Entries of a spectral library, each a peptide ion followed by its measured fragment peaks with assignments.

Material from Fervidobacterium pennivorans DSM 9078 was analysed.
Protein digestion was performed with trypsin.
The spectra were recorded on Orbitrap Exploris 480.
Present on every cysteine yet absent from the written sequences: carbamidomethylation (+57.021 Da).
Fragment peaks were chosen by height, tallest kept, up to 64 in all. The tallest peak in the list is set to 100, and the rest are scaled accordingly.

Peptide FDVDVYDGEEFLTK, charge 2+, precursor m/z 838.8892
120.081(93.6%) = imm F
129.102(44.7%) = y1-H2O
130.086(15.4%) = y1-NH3
131.081(26.5%)
136.076(12.3%) = imm Y
147.113(38.1%) = y1
159.077(35.0%)
159.113(53.9%)
169.097(76.9%)
173.092(20.1%)
187.108(69.0%)
201.087(33.3%)
215.103(25.5%)
226.561(37.6%)
230.150(15.2%) = y2-H2O
235.108(54.4%) = a2
240.134(66.8%)
245.076(19.4%)
248.161(100.0%) = y2
263.103(90.7%) = b2
277.119(19.7%)
288.119(19.5%)
316.114(43.1%) = int(GEE)
330.129(13.3%) = int(DVD)
359.192(23.4%)
362.170(40.4%) = b3
377.201(17.3%)
392.145(23.9%)
403.147(25.0%)
433.204(16.8%)
463.182(15.8%) = int(GEEF)
477.198(46.4%) = b4
490.288(20.1%)
508.312(15.1%) = y4
723.870(13.6%)
765.395(12.2%)
797.392(18.7%)
800.910(26.4%)
823.420(24.1%) = y7
832.907(35.4%)
836.433(35.4%)
868.430(47.1%)
900.958(25.4%)
923.941(12.5%)
932.955(29.6%)
938.444(37.4%) = y8
974.483(28.3%)
975.534(26.0%)
1006.480(24.4%)
1032.003(23.3%)
1064.006(19.4%)
1064.493(21.8%)
1090.577(26.6%)
1101.510(75.7%) = y9
1128.535(12.5%)
1132.534(13.6%)
1176.065(16.2%)
1200.575(22.8%) = y10
1205.597(12.6%)
1315.606(32.4%) = y11
1375.710(31.6%)
1446.738(25.9%)
1529.788(14.0%)
1530.759(15.6%)
Certainty: 99%

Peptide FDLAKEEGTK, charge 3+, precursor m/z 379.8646
120.081(100.0%) = imm F
129.102(28.1%) = y1-H2O
130.086(6.6%) = y1-NH3
136.076(9.0%)
147.113(7.1%) = y1
157.133(4.2%) = int(LA-CO)
171.150(1.7%)
175.119(1.9%)
183.112(1.6%)
185.128(2.0%) = int(LA)
191.118(2.2%)
199.144(1.3%)
200.139(3.3%) = int(AK)
201.123(23.0%) = int(DL-CO)
217.097(6.4%)
226.557(4.3%)
229.118(6.8%) = int(DL)
235.108(8.2%) = a2
240.135(1.2%)
248.160(1.6%) = y2
263.103(4.9%) = b2
288.203(2.0%)
299.139(1.1%)
300.153(1.1%) = int(DLA)
305.182(4.9%) = y3
337.671(2.0%) = y6-NH3 2+
346.184(3.6%) = y6 2+
381.703(8.1%) = y7 2+
416.213(2.1%) = y4-H2O
434.224(4.3%) = y4
438.245(6.4%) = y8 2+
486.752(2.0%) = y9-H2O 2+
487.251(2.1%) = y9-H2O 2+ isotope
495.759(6.8%) = y9 2+
527.246(1.2%)
545.255(4.3%) = y5-H2O
563.267(9.9%) = y5
616.296(1.2%)
646.353(1.3%)
663.347(1.0%)
673.351(1.5%) = y6-H2O
691.361(10.4%) = y6
744.383(1.8%) = y7-H2O
762.398(16.5%) = y7
Certainty: 99%